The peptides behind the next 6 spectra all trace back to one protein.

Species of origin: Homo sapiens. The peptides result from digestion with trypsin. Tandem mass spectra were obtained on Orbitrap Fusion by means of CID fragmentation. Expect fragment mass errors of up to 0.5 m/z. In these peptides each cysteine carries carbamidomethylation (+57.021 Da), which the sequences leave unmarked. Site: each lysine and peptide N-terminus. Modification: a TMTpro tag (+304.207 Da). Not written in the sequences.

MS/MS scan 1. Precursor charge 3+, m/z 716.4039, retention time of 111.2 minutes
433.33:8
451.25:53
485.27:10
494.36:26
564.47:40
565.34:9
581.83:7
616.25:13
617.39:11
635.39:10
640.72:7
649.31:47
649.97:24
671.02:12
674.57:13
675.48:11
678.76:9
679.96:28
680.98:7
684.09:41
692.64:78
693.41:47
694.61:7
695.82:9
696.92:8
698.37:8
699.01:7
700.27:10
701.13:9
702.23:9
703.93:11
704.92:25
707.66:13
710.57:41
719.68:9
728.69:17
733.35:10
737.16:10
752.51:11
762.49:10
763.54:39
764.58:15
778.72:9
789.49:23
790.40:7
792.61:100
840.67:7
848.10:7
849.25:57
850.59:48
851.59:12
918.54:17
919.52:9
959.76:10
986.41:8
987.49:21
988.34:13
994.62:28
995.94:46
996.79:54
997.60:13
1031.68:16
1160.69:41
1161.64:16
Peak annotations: 792.61 is b11++, 692.64 is y3, 849.25 is b12++, 451.25 is y1, 850.59 is y5, 649.31 is b8++, 684.09 is b9-H2O++, 1160.69 is b7, 710.57 is p-H2O+++, 564.47 is y2, 763.54 is y4, 679.96 is y9++, 494.36 is y6++, 789.49 is b4, 728.69 is b10++ or y10-H2O++, 918.54 is b5, 1031.68 is b6, 1161.64 is b7 13C, 764.58 is y4 13C, 674.57 is b3 or y3-H2O, 851.59 is y5 13C, 565.34 is y2 13C, 919.52 is b5 13C, 433.33 is b1, 790.40 is b4 13C
Best match: QLQDEIEHSAQLK
Est. probability: 99%

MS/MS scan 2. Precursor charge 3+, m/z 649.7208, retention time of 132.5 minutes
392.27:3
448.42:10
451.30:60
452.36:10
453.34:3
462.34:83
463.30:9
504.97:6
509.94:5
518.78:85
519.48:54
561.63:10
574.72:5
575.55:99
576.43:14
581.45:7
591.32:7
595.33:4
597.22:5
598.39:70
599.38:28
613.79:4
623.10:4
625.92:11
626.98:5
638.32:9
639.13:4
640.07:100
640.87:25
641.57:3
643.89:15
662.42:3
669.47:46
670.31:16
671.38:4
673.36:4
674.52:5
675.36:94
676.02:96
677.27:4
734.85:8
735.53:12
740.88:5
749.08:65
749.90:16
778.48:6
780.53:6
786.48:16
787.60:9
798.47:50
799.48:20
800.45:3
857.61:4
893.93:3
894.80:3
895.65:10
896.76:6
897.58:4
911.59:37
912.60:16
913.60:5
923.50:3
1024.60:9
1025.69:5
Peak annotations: 640.07 is b9++, 575.55 is b8++, 675.36 is b10++, 518.78 is b7++, 462.34 is b6++, 598.39 is y2, 749.08 is b11++, 451.30 is y1, 798.47 is y4, 669.47 is y3, 911.59 is y5, 599.38 is y2 13C, 799.48 is y4 13C, 786.48 is b5, 912.60 is y5 13C, 670.31 is y3 13C, 643.89 is p-H2O+++, 452.36 is y1 13C, 787.60 is b5 13C, 638.32 is y8++, 1024.60 is y6, 780.53 is y4-H2O, 778.48 is y11++, 1025.69 is y6 13C, 673.36 is b4, 392.27 is b1, 923.50 is b6
Best match: SPPSLHLLEAFK
Est. probability: 99%

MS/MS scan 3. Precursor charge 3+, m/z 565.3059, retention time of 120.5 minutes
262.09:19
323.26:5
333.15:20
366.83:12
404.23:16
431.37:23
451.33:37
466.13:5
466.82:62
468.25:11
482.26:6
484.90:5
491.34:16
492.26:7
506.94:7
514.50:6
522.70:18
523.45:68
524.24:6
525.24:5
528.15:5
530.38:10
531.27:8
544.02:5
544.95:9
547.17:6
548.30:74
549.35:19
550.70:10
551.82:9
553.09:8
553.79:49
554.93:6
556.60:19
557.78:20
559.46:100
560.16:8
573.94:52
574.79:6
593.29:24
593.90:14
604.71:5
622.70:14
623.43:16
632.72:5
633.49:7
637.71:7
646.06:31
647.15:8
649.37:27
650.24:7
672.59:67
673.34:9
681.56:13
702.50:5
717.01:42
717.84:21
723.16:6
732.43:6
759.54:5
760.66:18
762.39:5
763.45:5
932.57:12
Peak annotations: 559.46 is p-H2O+++, 548.30 is y6, 523.45 is b7++, 672.59 is b11-H2O++, 466.82 is b6++, 573.94 is b8++, 717.01 is b12++, 646.06 is b10++, 649.37 is y7, 333.15 is y3, 262.09 is y2, 549.35 is y6 13C, 760.66 is b13++, 491.34 is y5, 404.23 is y4, 681.56 is b11++, 932.57 is b6, 633.49 is b3, 650.24 is y7 13C, 492.26 is y5 13C, 732.43 is b4, 762.39 is y8
Best match: NDVVEALTGSAASR
Est. probability: 99%

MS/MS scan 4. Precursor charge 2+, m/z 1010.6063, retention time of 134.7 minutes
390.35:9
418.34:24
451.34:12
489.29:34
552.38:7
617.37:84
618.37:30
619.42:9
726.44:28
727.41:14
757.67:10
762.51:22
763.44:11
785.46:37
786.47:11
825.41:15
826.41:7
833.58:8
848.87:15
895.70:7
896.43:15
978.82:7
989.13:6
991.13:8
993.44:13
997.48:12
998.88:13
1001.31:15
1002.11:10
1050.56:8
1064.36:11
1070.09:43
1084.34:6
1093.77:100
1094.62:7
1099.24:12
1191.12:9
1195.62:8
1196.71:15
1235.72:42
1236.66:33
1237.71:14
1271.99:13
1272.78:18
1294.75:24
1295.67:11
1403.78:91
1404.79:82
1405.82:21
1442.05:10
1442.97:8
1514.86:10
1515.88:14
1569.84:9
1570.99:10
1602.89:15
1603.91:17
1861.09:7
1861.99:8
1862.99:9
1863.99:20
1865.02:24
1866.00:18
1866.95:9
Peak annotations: 1403.78 is y10, 617.37 is b3, 1404.79 is y10 13C, 1235.72 is y8, 785.46 is b5, 489.29 is b2, 1236.66 is y8 13C, 618.37 is b3 13C, 726.44 is y3, 1294.75 is b10, 418.34 is b1, 1603.91 is y12 13C, 1602.89 is y12, 896.43 is y5, 825.41 is y4, 727.41 is y3 13C, 451.34 is y1, 786.47 is b5 13C, 1295.67 is b10 13C, 1514.86 is y11-NH3, 1570.99 is b12 13C, 1569.84 is b12, 390.35 is a1, 1195.62 is b9, 826.41 is y4 13C
Best match: LAQPAPELAVFQK
Est. probability: 99%

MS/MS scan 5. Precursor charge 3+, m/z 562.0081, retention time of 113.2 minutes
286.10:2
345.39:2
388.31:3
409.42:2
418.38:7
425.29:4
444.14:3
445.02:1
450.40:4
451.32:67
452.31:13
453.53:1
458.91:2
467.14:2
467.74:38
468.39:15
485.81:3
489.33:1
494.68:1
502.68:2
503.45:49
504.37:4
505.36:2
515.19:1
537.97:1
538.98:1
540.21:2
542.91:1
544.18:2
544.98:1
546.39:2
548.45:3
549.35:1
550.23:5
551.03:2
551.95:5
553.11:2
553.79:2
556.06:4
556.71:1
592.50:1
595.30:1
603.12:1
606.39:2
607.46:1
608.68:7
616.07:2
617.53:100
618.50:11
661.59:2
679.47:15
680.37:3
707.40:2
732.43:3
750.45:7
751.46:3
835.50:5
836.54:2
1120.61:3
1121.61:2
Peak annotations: 617.53 is b9++, 451.32 is y1, 503.45 is b7++, 467.74 is b6++, 679.47 is y3, 452.31 is y1 13C, 750.45 is y4, 418.38 is b5++, 551.95 is b8-H2O++, 835.50 is b5, 425.29 is y5++, 680.37 is y3 13C, 1120.61 is b8, 751.46 is y4 13C, 732.43 is y4-H2O, 836.54 is b5 13C, 606.39 is b3, 505.36 is b2, 409.42 is b5-H2O++, 546.39 is y2-H2O, 1121.61 is b8 13C, 607.46 is b3 13C
Best match: SLTTQVADLK
Est. probability: 99%

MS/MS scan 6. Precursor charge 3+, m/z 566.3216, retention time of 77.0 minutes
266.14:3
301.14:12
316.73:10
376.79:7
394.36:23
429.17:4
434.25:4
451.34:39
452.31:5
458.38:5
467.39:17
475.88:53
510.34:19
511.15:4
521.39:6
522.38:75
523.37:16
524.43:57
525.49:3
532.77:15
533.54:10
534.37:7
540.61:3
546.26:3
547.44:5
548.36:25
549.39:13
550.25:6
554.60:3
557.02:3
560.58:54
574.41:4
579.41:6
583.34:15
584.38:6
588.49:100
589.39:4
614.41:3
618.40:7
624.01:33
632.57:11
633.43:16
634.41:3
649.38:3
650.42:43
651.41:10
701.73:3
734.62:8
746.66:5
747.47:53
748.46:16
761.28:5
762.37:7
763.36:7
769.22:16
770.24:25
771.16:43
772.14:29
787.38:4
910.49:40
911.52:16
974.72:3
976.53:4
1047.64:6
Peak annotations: 588.49 is b7++, 522.38 is y2, 524.43 is b6++, 560.58 is p-H2O+++, 475.88 is y5++, 747.47 is b4, 650.42 is y3, 910.49 is b5, 451.34 is y1, 624.01 is b8++, 394.36 is y4++, 748.46 is b4 13C, 633.43 is y3-NH3, 523.37 is y2 13C, 911.52 is b5 13C, 632.57 is y8++, 651.41 is y3 13C, 618.40 is b3, 1047.64 is b6, 452.31 is y1 13C, 547.44 is b2, 434.25 is b1, 634.41 is y3-NH3 13C
Best match: ELAEYHQAK
Est. probability: 99%

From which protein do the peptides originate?
Centriole and centriolar satellite protein OFD1 (OFD1, O75665).

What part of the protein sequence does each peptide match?
ELAEYHQAK (146-154), LAQPAPELAVFQK (472-484), QLQDEIEHSAQLK (510-522), SLTTQVADLK (534-543), SPPSLHLLEAFK (669-680), NDVVEALTGSAASR (711-724).

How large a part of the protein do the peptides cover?
Of 1012 residues, they cover 71 (7%).